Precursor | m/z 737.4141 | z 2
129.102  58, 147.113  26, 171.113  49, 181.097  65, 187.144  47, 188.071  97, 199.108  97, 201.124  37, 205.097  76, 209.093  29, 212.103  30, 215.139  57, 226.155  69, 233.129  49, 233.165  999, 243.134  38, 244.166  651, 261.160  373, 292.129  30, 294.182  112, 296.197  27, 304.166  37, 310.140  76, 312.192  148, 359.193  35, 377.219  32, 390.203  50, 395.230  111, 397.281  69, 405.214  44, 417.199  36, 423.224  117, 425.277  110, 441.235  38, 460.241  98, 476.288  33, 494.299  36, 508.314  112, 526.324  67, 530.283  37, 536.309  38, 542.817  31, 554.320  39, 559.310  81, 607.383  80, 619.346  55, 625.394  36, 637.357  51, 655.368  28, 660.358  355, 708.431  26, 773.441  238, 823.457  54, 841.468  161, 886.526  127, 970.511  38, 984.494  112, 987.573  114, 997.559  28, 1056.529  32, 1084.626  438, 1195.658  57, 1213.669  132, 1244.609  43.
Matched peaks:
mz,ion
147.113,y1 +K
244.166,y2 +P
359.193,y3 +D
460.241,y4 +T
559.310,y5 +V
660.358,y6 +T
773.441,y7 +I
886.526,y8 +L
987.573,y9 +T
1084.626,y10 +P
542.817,y10^2
1213.669,y11 +E
261.160,b2 +FI
390.203,b3 +E
129.102,y1-H2O
226.155,y2-H2O
1195.658,y11-H2O
655.368,y12-NH3^2
233.165,a2
171.113,internal PT-CO
181.097,internal PT-H2O
187.144,internal TL-CO
199.108,internal PT
201.124,internal TV
215.139,internal TL
243.134,internal IE
294.182,internal PTL-H2O
312.192,internal PTL
417.199,internal TVTD
425.277,internal PTLI
441.235,internal IEPT
526.324,internal PTLIT
625.394,internal PTLITV
Likeliest peptide: FIEPTLITVTDPK, near certain
Chemical formula: C69H112N14O21 | Calculated monoisotopic mass: 1472.8126 Da | Error: +0.7 ppm | Matched intensity: 73% | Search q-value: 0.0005 | Neutral mass: 1472.814 Da

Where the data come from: Origin (species): Caenorhabditis elegans. Sample conditions: strain: syp-4::ha(ie29); gfp::cosa-1(meIs8); genotype: HA-tagged SYP-4, GFP-tagged COSA-1; material: meiotic nuclei from germline; time: young adult (48 hours after L1); medium: peptone-enriched nematode growth medium with E. coli OP50; treatment: bait: anti-HA antibody (SYP-4::HA); extract: anti-HA immunoprecipitation, in-gel digestion. Protease: chymotrypsin.